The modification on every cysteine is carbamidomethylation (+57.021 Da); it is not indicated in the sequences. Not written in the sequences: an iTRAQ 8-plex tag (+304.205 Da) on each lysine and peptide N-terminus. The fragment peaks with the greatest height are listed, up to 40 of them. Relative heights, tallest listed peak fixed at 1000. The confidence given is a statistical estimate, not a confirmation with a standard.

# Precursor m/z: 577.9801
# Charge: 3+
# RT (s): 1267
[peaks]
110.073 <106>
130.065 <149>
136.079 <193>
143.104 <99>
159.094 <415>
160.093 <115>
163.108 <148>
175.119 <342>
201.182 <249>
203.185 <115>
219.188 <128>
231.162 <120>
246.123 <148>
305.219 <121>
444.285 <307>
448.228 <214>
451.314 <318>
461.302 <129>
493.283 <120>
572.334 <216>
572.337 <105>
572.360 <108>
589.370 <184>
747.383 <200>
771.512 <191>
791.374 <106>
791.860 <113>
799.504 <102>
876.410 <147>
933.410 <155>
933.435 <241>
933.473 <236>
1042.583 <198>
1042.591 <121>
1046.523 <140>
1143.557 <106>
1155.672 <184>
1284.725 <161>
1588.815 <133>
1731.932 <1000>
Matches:
  RQPLGEGLESWR, 99%
Calculated monoisotopic mass: 1730.9371 Da
Precursor mass error: -10.7 ppm
Intensity explained: 55%
Backbone bonds with an ion: 10 of 11
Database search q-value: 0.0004
Precursor neutral mass: 1730.918 Da
Order taken from the database: S10-W11
Fragment annotation:
1731.932  p
159.094  imm W
175.119  y1
933.435  y8
448.228  y3
747.383  y6
771.512  a4
1155.672  b8
589.370  b2
1284.725  b9
876.410  y7
1046.523  y9
461.302  b1
1042.591  b7
231.162  b1^2
493.283  b6^2
1143.557  y10
572.337  b2-NH3
799.504  b4

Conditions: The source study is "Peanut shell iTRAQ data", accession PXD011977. The sample under study is from Arachis hypogaea. Digestion: trypsin. Analysis was carried out on TripleTOF 5600.